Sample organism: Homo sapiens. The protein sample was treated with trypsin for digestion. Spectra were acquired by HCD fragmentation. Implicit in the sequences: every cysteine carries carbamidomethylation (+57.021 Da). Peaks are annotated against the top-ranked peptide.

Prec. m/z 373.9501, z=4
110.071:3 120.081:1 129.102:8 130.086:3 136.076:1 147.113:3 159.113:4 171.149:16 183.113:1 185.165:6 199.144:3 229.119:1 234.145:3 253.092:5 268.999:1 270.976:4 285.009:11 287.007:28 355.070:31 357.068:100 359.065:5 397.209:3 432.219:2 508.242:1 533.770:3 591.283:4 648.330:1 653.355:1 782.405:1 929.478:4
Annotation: {"y1": 147.113, "y2": 234.145, "y3": 397.209, "y6": 782.405, "y7": 929.478, "y8^2": 533.770, "y9^2": 591.283, "y10^3": 432.219, "b2": 199.144, "y1-H2O": 129.102, "y1-NH3": 130.086, "y4-NH3": 508.242, "a2": 171.149, "Imm-H": 110.071, "Imm-F": 120.081, "Imm-Y": 136.076}
Top hit: VVLDHFEKQYSK [almost certain]
Modifications: none | Elemental formula: C69H105N17O20 | Monoisotopic mass: 1491.7722 Da | Mass error: -0.6 ppm | Protein: tRNA (cytosine(34)-C(5))-methyltransferase, mitochondrial (NSUN3, Q9H649) | Location: 20-31 | Taxon: Homo sapiens | Precursor neutral mass: 1491.771 Da